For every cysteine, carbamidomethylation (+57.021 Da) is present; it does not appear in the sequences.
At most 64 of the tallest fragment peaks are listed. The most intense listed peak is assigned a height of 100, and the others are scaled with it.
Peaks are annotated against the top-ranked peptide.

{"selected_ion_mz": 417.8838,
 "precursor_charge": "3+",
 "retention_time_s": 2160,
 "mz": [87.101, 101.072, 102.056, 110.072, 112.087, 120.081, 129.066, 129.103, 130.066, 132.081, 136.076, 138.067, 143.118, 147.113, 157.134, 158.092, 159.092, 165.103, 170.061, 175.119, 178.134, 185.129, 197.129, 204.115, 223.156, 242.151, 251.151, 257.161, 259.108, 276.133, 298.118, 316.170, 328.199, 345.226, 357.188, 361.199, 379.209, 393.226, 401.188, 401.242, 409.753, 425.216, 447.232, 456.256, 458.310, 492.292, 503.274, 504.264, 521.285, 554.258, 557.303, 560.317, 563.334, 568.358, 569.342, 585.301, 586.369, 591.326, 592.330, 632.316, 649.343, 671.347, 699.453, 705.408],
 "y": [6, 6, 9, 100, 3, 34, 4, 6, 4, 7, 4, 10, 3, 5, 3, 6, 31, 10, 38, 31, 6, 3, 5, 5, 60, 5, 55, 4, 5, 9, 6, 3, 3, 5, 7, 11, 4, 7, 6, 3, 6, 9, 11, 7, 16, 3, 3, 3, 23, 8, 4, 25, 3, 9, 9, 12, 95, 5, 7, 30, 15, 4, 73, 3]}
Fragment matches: 175.12 (y1) | 585.30 (b5) | 425.22 (y3) | 102.06 (imm E) | 554.26 (y4) | 357.19 (b3) | 456.26 (b4) | 158.09 (y1-NH3) | 136.08 (imm Y) | 557.30 (a5) | 112.09 (imm R-NH3)
Peptide: RAEVELEYSR - 90%
Formula: C53H86N16O19
Mass error: +3.2 ppm
Matched intensity: 11%
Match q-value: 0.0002
Protein match: Rho GTPase-activating protein 4 (ARHGAP4, P98171)
Neutral mass: 1250.630 Da
Probably mixed in: HLQLAVR [z=2] - 251.15 (b2) | 345.23 (y3) | 379.21 (b3) | 458.31 (y4) | 492.29 (b4) | 563.33 (b5) | 586.37 (y5) | 699.45 (y6)

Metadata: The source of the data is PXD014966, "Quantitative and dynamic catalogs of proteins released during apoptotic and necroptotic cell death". Sample: Homo sapiens. Experimental condition: time: 7 h; method: label-free. Digestion enzyme: trypsin. The spectra were recorded with HCD fragmentation.